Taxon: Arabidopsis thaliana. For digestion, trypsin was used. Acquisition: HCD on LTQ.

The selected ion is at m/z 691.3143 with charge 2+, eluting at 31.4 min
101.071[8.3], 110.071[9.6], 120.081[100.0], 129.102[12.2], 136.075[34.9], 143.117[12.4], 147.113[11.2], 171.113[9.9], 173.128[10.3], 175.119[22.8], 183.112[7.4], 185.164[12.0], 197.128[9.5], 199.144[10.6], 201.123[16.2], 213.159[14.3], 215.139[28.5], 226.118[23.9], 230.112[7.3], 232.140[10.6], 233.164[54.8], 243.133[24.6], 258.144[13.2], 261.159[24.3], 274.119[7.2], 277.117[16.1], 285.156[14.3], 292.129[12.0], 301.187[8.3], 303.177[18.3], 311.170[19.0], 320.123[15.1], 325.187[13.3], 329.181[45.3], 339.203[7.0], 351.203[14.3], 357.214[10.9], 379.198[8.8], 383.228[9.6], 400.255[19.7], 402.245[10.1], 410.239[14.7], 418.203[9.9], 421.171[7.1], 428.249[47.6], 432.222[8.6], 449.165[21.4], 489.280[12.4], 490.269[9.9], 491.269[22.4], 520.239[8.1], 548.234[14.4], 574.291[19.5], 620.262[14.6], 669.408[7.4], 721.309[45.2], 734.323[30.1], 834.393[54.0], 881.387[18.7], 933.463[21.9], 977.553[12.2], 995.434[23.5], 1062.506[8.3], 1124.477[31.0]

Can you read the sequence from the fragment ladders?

The 2+ precursor at m/z 691.3143 corresponds to a neutral mass of 1380.614 Da.

y series, read from the C-terminus, beginning at water plus a proton (19.018):
y1 175.119: +156.101 = R
y2 232.140: +57.021 = G
y3 303.177: +71.037 = A
y4 418.203: +115.026 = D
y6 620.262: +202.059 = possibly A + M, or D + S
y7 721.309: +101.047 = T
y8 834.393: +113.084 = L/I
y9 933.463: +99.070 = V
y10 1062.506: +129.043 = E
Interval from the last y ion to the full peptide (MH+): 319.12 = a gap (residues unknown)

The b series goes from the N-terminus, and its starting value is a proton (1.007):
b? 320.123: +319.116 = a gap (residues unknown)
b? 449.165: +129.042 = E
b? 548.234: +99.069 = V

Result: [319.116]EVLT[202.059]DAGR, incomplete where a mass is shown. Leu and Ile weigh the same, so both are written L.

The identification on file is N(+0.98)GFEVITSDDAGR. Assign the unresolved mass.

319.116: N(+0.98)GF, 319.117 by calculation
202.059: SD, 202.059 by calculation
Calculated mass 1380.616 Da; observed 1380.614 Da.

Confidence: firm, 98%
Assigned peaks: 120.081 -> F immonium, 175.119 -> y1, 232.140 -> y2, 292.129 -> a3, 303.177 -> y3, 320.123 -> b3, 418.203 -> y4, 421.171 -> a4, 449.165 -> b4, 520.239 -> a5, 548.234 -> b5, 620.262 -> y6, 721.309 -> y7, 834.393 -> y8, 933.463 -> y9, 1062.506 -> y10